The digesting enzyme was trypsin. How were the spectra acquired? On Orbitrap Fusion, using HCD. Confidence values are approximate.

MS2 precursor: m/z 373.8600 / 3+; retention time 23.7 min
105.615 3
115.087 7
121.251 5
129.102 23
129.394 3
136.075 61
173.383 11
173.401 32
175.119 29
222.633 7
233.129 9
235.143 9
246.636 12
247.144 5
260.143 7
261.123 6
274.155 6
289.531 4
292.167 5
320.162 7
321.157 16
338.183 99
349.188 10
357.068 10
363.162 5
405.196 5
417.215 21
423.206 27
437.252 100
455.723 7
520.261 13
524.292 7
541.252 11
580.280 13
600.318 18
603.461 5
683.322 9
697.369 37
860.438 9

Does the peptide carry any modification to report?
None to report.

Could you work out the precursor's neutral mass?
In daltons, 1118.558, from (m/z − 1.00728) × 3.

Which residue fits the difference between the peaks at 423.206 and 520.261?
Between the peaks lies a gap of 97.055, matching proline (P), for which the residue mass is 97.053.

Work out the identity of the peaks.
Imm-Y at 136.075 | y1+ at 175.119 | y5+++ at 233.129 | b2+ at 260.143 | internal-YP at 261.123 | internal-KY at 292.167 | y2-NH3+ at 321.157 | y2+ at 338.183 | y5++ at 349.188 | b3-H2O+ at 405.196 | b3+ at 423.206 | y3+ at 437.252 | b4+ at 520.261 | y4+ at 600.318 | b5+ at 683.322 | y5+ at 697.369 | y6+ at 860.438

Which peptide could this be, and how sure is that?
MKYPYVYR 99%